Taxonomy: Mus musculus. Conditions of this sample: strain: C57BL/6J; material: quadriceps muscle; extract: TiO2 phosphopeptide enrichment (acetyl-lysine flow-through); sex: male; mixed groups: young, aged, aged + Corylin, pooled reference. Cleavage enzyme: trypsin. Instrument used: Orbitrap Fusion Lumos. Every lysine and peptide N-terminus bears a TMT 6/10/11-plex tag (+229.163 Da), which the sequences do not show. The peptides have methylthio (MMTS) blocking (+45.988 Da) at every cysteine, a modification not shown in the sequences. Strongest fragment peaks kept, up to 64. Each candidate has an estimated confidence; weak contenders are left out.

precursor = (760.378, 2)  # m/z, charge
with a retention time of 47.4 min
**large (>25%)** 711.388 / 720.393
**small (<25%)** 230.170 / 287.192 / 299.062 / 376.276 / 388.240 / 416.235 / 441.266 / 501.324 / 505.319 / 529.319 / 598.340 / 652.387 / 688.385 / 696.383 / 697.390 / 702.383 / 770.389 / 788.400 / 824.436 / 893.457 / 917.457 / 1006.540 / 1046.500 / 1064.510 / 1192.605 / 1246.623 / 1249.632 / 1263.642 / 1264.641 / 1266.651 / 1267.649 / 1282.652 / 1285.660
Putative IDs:
- GELS[Phospho]GDFEK, probability 99%
PTMs: phosphorylation on S4 | Theoretical neutral mass: 1518.7373 Da | Matched intensity: 69% | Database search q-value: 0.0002 | Stretches of unproven order: G5-D6
Peaks accounted for:
376.276 y1
505.319 y2
652.387 y3
824.436 y5
287.192 b1
416.235 b2
529.319 b3
893.457 y6-H3PO4
1006.540 y7-H3PO4
598.340 b4-H3PO4
770.389 b6-H3PO4
917.457 b7-H3PO4
1046.500 b8-H3PO4
388.240 a2
501.324 a3
711.388 precursor-H3PO4 2+
230.170 tag ion